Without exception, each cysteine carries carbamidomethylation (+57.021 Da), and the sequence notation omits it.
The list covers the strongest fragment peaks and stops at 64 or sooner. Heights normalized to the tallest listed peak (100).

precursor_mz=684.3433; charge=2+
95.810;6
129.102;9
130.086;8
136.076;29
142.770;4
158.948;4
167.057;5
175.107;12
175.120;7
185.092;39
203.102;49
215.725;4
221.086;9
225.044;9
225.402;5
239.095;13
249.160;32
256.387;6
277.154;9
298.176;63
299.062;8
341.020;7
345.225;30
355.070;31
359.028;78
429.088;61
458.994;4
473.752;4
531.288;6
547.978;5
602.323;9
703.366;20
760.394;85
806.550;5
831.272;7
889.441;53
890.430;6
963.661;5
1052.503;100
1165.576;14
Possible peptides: {"TTIYEGTAADAVR": 0.99}
Modifications: none; Formula: C58H94N16O22; Monoisotopic mass: 1366.6729 Da; Precursor mass error: -0.6 ppm; Explained intensity: 65%; Backbone bonds with an ion: 9 of 12; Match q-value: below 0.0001; From protein: L-aspartate dehydrogenase (nadX, A0A060HLV1); Organism: Nitrososphaera viennensis; Observed mass: 1366.672 Da
Explained peaks: [(175.120, "y1"), (345.225, "y3"), (531.288, "y5"), (602.323, "y6"), (703.366, "y7"), (760.394, "y8"), (889.441, "y9"), (1052.503, "y10"), (1165.576, "y11"), (203.102, "b2"), (185.092, "b2-H2O"), (298.176, "b3-H2O"), (890.430, "b9-H2O"), (175.107, "a2"), (249.160, "internal IY-CO"), (277.154, "internal IY"), (136.076, "immonium Y")]

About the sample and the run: The sample originates from Nitrososphaera viennensis EN76. Sample conditions: strain: EN76; material: cells; treatment: copper limitation (TETA chelator); time: 13 days; extract: TRIzol protein extract. Proteins were proteolysed with trypsin. Instrument = Q Exactive Plus. Note that fragments of known charge are reported as if singly charged.